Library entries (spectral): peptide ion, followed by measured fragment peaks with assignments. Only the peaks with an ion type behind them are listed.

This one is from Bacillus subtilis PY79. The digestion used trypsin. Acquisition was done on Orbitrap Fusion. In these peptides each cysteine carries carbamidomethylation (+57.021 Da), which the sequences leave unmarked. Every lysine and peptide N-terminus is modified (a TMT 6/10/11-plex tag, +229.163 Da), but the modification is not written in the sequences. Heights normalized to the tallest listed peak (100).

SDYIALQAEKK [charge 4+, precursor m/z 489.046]
1245.7968, 31 [y7]
1228.7719, 4 [y7-NH3]
1174.7590, 39 [y6]
1061.6746, 70 [y5]
1044.6503, 38 [y5-NH3]
1043.6628, 10 [y5-H2O]
933.6149, 85 [y4]
892.5010, 4 [b6]
862.5750, 27 [y3]
779.4163, 57 [b5]
751.4214, 5 [a5]
733.5362, 15 [y2]
708.3793, 59 [b4]
680.3842, 15 [a4]
595.2944, 100 [b3]
567.2995, 16 [a3]
522.3353, 9 [y5-H2O++]
487.3091, 9 [internal-EK]
432.2303, 70 [b2]
376.2766, 40 [y1]
230.1705, 37 [whole tag]
136.0758, 7 [imm. Y]
How sure: very high, 99%

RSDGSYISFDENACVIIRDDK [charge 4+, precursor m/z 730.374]
2024.0304, 9 [y15]
1910.9467, 50 [y14]
1892.9285, 8 [y14-H2O]
1676.8430, 31 [y12]
1671.7942, 11 [b13]
1600.7368, 9 [b12]
1561.8129, 27 [y11]
1544.8086, 7 [y11-NH3]
1486.7084, 8 [b11]
1433.7595, 26 [y10 isotope]
1432.7686, 15 [y10]
1357.6665, 41 [b10]
1318.7385, 78 [y9]
1247.7004, 17 [y8]
1095.5662, 27 [b8]
1087.6704, 7 [y7]
1077.5529, 27 [b8-H2O]
1067.5709, 13 [a8]
1008.5337, 29 [b7]
988.5986, 9 [y6]
980.5402, 33 [a7]
971.5757, 8 [y6-NH3]
912.4709, 29 [y13++]
895.4499, 80 [b6]
878.4243, 15 [b6-NH3]
867.4554, 100 [a6]
858.4911, 11 [y5-NH3]
745.4075, 9 [y4-NH3]
732.3857, 29 [b5]
715.3607, 15 [b5-NH3]
704.3903, 14 [a5]
606.3318, 11 [y3]
588.3319, 64 [b3]
491.3063, 22 [y2]
376.2771, 42 [y1]
230.1709, 44 [whole tag]
136.0760, 33 [imm. Y]
120.0811, 20 [imm. F]
How sure: very high, 99%